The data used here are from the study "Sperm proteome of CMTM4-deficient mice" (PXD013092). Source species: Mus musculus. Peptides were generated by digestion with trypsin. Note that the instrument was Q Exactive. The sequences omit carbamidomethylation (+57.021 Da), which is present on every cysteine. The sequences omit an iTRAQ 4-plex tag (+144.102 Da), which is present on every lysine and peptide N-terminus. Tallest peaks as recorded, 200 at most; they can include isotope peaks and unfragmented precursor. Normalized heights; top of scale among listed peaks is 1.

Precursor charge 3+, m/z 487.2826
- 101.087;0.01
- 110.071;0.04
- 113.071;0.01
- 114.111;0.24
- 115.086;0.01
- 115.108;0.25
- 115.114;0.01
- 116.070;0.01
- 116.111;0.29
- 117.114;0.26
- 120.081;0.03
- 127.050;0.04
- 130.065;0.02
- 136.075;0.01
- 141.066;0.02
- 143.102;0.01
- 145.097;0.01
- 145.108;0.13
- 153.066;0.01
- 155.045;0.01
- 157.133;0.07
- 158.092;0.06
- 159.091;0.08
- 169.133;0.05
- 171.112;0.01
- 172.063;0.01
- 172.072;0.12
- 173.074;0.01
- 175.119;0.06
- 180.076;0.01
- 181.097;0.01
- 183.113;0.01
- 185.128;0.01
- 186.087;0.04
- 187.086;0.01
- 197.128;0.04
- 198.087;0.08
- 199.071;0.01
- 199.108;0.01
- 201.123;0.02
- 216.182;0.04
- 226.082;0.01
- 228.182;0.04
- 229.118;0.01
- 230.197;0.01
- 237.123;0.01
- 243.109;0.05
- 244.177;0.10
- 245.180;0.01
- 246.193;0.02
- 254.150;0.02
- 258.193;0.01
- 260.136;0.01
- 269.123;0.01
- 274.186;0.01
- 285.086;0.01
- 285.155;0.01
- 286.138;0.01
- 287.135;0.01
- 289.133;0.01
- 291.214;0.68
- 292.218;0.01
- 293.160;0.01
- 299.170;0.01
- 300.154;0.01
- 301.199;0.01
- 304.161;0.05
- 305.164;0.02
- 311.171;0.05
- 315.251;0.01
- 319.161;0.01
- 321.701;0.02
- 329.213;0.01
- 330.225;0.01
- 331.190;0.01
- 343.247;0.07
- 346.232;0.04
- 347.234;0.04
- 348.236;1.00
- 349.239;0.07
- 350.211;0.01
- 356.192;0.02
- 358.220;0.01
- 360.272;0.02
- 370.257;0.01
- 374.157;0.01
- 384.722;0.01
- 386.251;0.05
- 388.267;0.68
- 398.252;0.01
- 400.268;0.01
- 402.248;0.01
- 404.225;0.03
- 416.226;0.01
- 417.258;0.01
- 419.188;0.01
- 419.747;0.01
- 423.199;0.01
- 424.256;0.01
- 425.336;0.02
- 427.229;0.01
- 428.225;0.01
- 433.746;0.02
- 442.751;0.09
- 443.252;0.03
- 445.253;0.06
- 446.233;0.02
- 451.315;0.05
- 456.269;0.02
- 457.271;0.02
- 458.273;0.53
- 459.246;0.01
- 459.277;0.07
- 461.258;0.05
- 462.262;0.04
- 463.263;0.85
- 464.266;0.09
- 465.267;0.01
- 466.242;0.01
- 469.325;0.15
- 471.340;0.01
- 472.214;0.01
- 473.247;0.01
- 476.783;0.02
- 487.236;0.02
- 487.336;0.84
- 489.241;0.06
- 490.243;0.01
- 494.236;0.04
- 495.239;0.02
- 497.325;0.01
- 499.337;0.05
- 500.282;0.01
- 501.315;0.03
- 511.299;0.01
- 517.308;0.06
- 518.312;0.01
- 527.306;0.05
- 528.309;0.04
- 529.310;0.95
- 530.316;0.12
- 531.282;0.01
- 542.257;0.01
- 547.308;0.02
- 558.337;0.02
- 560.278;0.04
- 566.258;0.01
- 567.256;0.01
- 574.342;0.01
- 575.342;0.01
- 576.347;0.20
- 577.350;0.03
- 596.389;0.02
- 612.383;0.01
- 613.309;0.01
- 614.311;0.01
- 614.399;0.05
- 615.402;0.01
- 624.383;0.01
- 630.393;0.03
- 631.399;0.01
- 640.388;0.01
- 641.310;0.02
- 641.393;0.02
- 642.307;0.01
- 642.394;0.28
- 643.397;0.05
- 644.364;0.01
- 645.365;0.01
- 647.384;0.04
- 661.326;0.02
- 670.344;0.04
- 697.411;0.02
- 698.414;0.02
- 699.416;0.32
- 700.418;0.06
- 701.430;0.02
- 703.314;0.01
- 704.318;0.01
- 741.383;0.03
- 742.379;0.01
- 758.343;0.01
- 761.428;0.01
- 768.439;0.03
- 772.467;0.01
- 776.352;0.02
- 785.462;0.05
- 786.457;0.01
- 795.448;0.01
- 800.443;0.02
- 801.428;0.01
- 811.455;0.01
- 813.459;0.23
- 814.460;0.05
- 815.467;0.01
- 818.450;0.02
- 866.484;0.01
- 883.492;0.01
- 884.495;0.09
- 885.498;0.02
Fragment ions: 291.21 [y1] | 348.24 [y2] | 463.26 [y3] | 576.35 [y4] | 647.38 [y5] | 761.43 [y6] | 818.45 [y7] | 244.18 [b1] | 343.25 [b2] | 458.27 [b3] | 529.31 [b4] | 642.39 [b5] | 699.42 [b6] | 813.46 [b7] | 884.50 [b8] | 274.19 [y1-17] | 330.23 [y2-18] | 445.25 [y3-18] | 446.23 [y3-17] | 558.34 [y4-18] | 800.44 [y7-18] | 801.43 [y7-17] | 511.30 [b4-18] | 624.38 [b5-18] | 795.45 [b7-18] | 866.48 [b8-18] | 216.18 [a1] | 315.25 [a2] | 501.32 [a4] | 614.40 [a5] | 785.46 [a7] | 157.13 [internal AL-28] | 158.09 [internal NA-28] | 171.11 [internal LG] | 172.07 [internal GN] | 185.13 [internal AL] | 186.09 [internal NA] | 201.12 [internal ID-28] | 229.12 [internal ID] | 243.11 [internal GNA] | 285.16 [internal LGN] | 286.14 [internal VDA] | 299.17 [internal NAI] | 300.15 [internal DAL] | 356.19 [internal ALGN] | 145.11 [tag ion] | 114.11 [reporter ion] | 115.11 [reporter ion] | 115.11 [reporter ion] | 116.11 [reporter ion] | 117.11 [reporter ion] | 173.07 [internal GN M+1] | 245.18 [b1 M+1] | 292.22 [y1 M+1] | 349.24 [y2 M+1] | 459.28 [b3 M+1] | 464.27 [y3 M+1] | 465.27 [y3 M+2] | 530.32 [b4 M+1] | 577.35 [y4 M+1] | 615.40 [a5 M+1] | 643.40 [b5 M+1] | 700.42 [b6 M+1] | 814.46 [b7 M+1] | 815.47 [b7 M+2] | 885.50 [b8 M+1]
Ranking: {"VVDALGNAIDGK": "99%"}
PTMs: only the fixed ones
Calculated monoisotopic mass: 1458.8286 Da
Intensity explained: 65%
Backbone bonds with an ion: 11 of 11
Measured neutral mass: 1458.826 Da
Stretches of unproven order: none